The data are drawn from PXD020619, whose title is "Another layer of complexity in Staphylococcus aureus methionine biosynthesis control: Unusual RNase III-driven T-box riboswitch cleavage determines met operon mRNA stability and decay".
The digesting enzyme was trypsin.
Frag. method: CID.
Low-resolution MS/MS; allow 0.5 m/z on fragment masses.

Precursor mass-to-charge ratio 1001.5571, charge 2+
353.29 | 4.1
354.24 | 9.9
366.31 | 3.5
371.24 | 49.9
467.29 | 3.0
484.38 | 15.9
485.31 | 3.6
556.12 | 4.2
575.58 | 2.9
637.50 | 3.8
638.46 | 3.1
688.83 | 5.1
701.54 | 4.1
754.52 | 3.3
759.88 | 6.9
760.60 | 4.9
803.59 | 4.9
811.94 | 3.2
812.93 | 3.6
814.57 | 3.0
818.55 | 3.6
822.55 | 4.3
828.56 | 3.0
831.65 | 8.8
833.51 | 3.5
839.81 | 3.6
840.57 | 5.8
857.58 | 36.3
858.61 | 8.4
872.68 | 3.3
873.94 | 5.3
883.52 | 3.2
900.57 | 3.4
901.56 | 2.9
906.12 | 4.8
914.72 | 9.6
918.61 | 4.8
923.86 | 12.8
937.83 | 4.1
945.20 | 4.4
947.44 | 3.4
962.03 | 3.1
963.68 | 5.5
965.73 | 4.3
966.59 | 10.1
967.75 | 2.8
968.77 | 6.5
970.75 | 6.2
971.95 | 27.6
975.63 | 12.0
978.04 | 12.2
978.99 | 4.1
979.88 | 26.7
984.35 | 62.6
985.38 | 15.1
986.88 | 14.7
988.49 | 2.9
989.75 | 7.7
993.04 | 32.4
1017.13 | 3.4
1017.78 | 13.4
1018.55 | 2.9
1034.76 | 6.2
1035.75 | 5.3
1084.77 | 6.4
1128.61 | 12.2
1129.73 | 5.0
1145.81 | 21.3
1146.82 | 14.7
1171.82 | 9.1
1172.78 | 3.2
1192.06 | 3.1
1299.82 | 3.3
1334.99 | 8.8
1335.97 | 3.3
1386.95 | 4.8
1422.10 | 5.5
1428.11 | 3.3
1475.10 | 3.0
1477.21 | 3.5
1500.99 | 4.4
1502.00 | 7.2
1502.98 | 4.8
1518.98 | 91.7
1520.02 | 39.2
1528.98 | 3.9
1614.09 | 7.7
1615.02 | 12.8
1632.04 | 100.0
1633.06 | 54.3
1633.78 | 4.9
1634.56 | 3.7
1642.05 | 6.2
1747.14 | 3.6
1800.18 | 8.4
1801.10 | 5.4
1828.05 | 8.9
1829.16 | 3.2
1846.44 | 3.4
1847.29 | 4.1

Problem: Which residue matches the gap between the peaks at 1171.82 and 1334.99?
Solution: They sit 163.17 apart, and that matches tyrosine (Y) (residue mass 163.06).

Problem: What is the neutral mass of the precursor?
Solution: 2001.100 Da, which is the difference m/z − 1.00728 multiplied by 2.

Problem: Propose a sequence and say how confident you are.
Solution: {"RVDIPSYSVKPGQTISVR": "confident, 99%"}

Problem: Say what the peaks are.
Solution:
1632.04,y15+
1518.98,y14+
1633.06,y15+ isotope
371.24,b3+
1520.02,y14+ isotope
857.58,y8+
993.04,precursor-H2O++
1145.81,b10+
484.38,b4+
1146.82,b10+ isotope
1017.78,b9+
1615.02,y15-NH3+
923.86,y17++
354.24,b3-NH3+
914.72,b17++ or y17-H2O++
1171.82,y11+
1828.05,b17+
1334.99,y12+
831.65,b7+
1800.18,a17+
858.61,y8+ isotope
1502.00,y14-NH3+
968.77,y9-NH3+
1084.77,y10+
1642.05,b15+
840.57,y8-NH3+
760.60,y7+
803.59,a7+
1502.98,y14-NH3+ isotope
918.61,b8+
353.29,b3-H2O+
1528.98,b14+
485.31,b4+ isotope
1747.14,y16+
900.57,b8-H2O+
1299.82,b12+
1335.97,y12+ isotope
1172.78,y11+ isotope
467.29,b4-NH3+
814.57,b7-NH3+
575.58,y5+

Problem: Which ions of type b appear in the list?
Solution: b3, b4, b7, b8, b9, b10, b12, b14, b15 and b17.

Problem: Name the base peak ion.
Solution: m/z 1632.04 is identified as y15+, representing the last 15 residues (IPSYSVKPGQTISVR), charge 1+.

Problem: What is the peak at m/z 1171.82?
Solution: m/z 1171.82 = y11+; the last 11 residues (SVKPGQTISVR), charge 1+.